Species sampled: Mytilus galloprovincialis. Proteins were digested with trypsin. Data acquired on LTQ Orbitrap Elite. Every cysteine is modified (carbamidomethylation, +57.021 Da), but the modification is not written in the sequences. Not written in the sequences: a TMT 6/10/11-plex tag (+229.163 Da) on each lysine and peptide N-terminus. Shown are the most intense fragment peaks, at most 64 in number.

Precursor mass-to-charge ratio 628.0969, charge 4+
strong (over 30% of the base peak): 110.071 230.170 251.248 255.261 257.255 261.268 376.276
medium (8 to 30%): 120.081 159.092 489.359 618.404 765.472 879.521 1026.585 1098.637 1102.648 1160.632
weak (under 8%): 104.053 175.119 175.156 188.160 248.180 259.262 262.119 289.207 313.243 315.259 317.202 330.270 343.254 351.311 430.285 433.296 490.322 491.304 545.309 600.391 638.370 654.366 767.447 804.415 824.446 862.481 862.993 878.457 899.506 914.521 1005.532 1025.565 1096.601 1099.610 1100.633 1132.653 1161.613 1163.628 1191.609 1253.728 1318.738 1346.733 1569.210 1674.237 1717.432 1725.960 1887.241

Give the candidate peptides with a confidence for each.
QMKDQAWHFNFEIK
Assignment confidence: 0.99

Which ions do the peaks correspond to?
104.053 -> M immonium, 110.071 -> H immonium, 120.081 -> F immonium, 159.092 -> W immonium, 230.170 -> tag ion, 376.276 -> y1, 489.359 -> y2, 545.309 -> b5++, 600.391 -> y3-H2O, 618.404 -> y3, 765.472 -> y4, 862.481 -> y5-NH3, 879.521 -> y5, 1026.585 -> y6, 1163.628 -> y7, 1318.738 -> a7, 1346.733 -> b7

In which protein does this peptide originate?
Erythrocyte membrane protein band 4.1 (MGAL_10B051816, A0A8B6ENJ2), residues 88 to 101.